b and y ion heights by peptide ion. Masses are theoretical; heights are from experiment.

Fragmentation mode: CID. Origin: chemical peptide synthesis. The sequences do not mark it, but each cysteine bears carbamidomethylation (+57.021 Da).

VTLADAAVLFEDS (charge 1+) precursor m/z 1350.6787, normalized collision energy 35
497.1878 4 y4
500.2715 2 b5
571.3086 1 b6
610.2719 2 y5
642.3457 16 b7
709.3403 6 y6
741.4141 43 b8
780.3774 5 y7
851.4146 4 y8
854.4982 63 b9
966.4415 3 y9
1001.5666 60 b10
1037.4786 4 y10
1130.6093 67 b11
1150.5626 5 y11
1245.6361 100 b12

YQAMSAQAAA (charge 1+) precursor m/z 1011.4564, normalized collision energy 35
363.1663 3 b3
431.2249 1 y5
518.2569 3 y6
581.2388 2 b5
649.2974 8 y7
652.2759 13 b6
720.3345 12 y8
780.3345 24 b7
851.3716 70 b8
922.4088 100 b9

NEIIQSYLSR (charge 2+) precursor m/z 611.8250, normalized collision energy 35
244.0928 27 b2
262.1510 13 y2
357.1768 74 b3
375.2350 14 y3
470.2609 28 b4
490.2822 4 y8++
538.2984 15 y4
554.8035 4 y9++
598.3195 12 b5
625.3304 37 y5
685.3515 9 b6
753.3890 63 y6
848.4149 8 b7
866.4730 100 y7
961.4989 12 b8
979.5571 58 y8
1048.5310 4 b9

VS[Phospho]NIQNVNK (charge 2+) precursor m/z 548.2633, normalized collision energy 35
267.0740 2 b2
358.2085 2 y6++
381.1170 2 b3
415.2299 4 y7++
498.7291 100 y8++
715.4097 13 y6
829.4526 1 y7

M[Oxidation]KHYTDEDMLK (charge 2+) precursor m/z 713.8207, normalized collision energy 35
260.1969 5 y2
276.1376 22 b2
375.6706 2 y6++
391.2374 16 y3
413.1966 3 b3
506.2643 10 y4
507.7260 2 y8++
518.7056 2 b8++
576.2599 39 b4
584.2259 11 b9++
635.3069 32 y5
640.7679 20 b10++
677.3076 8 b5
750.3339 8 y6
792.3345 25 b6
851.3815 26 y7
921.3771 8 b7
1014.4448 57 y8
1036.4041 22 b8
1151.5038 100 y9
1167.4446 8 b9
1279.5988 2 y10
1280.5286 18 b10

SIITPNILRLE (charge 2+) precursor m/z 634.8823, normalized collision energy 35
201.1234 13 b2
261.1445 11 y2
314.2074 16 b3
415.2551 45 b4
417.2456 25 y3
427.7584 33 y7++
478.2822 23 y8++
504.8137 16 b9++
512.3079 2 b5
530.3297 20 y4
534.8242 40 y9++
561.3557 33 b10++
591.3663 2 y10++
626.3508 61 b6
643.4138 3 y5
739.4349 9 b7
757.4567 2 y6
852.5189 10 b8
854.5094 100 y7
955.5571 49 y8
1008.6201 21 b9
1068.6411 22 y9
1121.7041 6 b10

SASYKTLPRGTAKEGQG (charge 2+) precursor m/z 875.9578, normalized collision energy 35
390.1619 2 y4
409.1718 3 b4
424.7292 2 b8++
500.7621 8 y10++
518.2569 10 y5
537.2667 12 b5
638.3144 17 b6
671.8755 9 y13++
681.3804 12 b13++
690.3417 5 y7
745.9017 59 b14++
747.3632 5 y8
751.3985 15 b7
753.4072 11 y14++
774.4125 21 b15++
796.9232 19 y15++
832.4418 3 y16++
838.4418 70 b16++
903.4643 5 y9
1000.5170 100 y10
1004.5524 14 b9
1061.5739 7 b10
1113.6011 51 y11
1162.6215 3 b11
1214.6488 90 y12
1233.6586 11 b12
1342.7438 11 y13
1361.7535 12 b13

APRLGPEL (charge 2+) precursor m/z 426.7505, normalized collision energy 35
132.1019 7 y1
169.0972 1 b2
261.1445 2 y2
296.6819 9 b6++
325.1983 12 b3
358.1973 12 y3
361.2032 100 b7++
391.2320 21 y7++
415.2187 4 y4
438.2823 6 b4
495.3038 16 b5
528.3028 6 y5
592.3566 3 b6
684.4039 5 y6
721.3992 40 b7
781.4567 1 y7

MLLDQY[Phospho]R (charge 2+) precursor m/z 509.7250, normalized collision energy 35
175.1190 2 y1
245.1318 35 b2
358.2159 15 b3
387.6628 15 y5++
418.1486 6 y2
444.2048 10 y6++
473.2428 10 b4
546.2072 12 y3
601.3014 2 b5
661.2341 56 y4
774.3182 100 y5
844.3311 2 b6
887.4023 7 y6

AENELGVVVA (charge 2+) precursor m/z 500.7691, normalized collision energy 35
189.1234 25 y2
201.0870 17 b2
288.1918 58 y3
315.1299 8 b3
387.2602 29 y4
444.2816 92 y5
557.3657 92 y6
614.2780 8 b6
713.3464 100 b7
800.4512 21 y8
812.4149 87 b8
911.4833 12 b9

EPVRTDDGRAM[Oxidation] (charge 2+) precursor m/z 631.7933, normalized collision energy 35
450.2129 53 y4
469.2114 2 y8++
482.2722 2 b4
513.7518 8 b9++
518.7457 4 y9++
549.2703 8 b10++
565.2399 21 y5
567.2720 100 y10++
583.3198 2 b5
680.2668 8 y6
698.3468 21 b6
781.3145 4 y7
813.3737 47 b7